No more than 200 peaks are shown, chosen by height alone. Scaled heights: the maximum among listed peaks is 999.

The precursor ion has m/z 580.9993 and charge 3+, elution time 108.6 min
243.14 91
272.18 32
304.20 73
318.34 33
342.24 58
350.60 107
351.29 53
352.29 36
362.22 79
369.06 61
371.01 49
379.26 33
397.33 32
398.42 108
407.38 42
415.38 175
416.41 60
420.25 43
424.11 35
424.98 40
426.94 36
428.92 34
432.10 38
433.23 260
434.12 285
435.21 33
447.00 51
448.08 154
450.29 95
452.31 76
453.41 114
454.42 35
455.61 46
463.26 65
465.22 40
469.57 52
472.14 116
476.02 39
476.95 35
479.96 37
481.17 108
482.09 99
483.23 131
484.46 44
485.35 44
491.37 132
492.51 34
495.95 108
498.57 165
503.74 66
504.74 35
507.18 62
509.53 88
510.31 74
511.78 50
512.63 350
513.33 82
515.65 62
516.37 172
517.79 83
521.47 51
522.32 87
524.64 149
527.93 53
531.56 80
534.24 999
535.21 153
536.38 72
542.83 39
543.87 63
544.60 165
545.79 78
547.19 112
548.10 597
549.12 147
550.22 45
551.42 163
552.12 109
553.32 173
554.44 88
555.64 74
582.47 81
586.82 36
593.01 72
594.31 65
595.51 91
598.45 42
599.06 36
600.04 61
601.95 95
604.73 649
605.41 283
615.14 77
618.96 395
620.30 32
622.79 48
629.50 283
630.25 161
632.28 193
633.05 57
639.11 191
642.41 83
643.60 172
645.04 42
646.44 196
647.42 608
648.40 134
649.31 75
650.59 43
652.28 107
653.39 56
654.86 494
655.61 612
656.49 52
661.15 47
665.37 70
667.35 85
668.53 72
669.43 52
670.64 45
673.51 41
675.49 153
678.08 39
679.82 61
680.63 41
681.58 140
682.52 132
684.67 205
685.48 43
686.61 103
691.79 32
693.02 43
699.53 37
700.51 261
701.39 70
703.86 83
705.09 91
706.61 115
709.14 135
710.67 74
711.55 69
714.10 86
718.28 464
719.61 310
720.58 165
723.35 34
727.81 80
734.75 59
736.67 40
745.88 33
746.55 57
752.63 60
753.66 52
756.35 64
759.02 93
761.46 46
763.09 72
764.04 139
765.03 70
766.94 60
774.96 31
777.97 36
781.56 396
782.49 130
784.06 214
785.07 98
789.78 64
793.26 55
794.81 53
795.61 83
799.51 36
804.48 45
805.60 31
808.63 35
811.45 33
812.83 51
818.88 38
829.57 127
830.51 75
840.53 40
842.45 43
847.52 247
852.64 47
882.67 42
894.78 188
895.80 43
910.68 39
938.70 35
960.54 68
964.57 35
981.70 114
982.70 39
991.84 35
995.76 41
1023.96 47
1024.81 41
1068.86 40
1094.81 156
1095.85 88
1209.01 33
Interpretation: LVLREAVLEALTEER 99%
PTMs: none
Elemental formula: C76H133N21O25
Explained intensity: 32%
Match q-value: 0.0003
Residues whose order the peaks leave open: L1-V7
Fragment matches: 304.20 y2+; 433.23 y3+; 448.08 b8++; 512.63 b9++; 534.24 y4+; 535.21 y4+ iso1; 548.10 b10++; 604.73 b11++; 647.42 y5+; 648.40 y5+ iso1; 654.86 b12++; 718.28 y6+; 719.61 b13++; 781.56 b7+; 782.49 b7+ iso1; 784.06 b14++; 847.52 y7+; 894.78 b8+; 895.80 b8+ iso1; 960.54 y8+; 1094.81 b10+; 1095.85 b10+ iso1

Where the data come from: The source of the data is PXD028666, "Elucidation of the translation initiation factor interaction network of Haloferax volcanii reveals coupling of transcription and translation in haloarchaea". The sample was prepared from Haloferax volcanii. The sample: material: cytoplasmic extract, nickel affinity eluate; extract: His6-tag co-affinity isolation, tryptic digest. The proteins had been digested by trypsin. Instrument: LTQ Orbitrap Velos (fragmentation by CID). Fragments were measured at unit resolution, so match them within 0.5 m/z.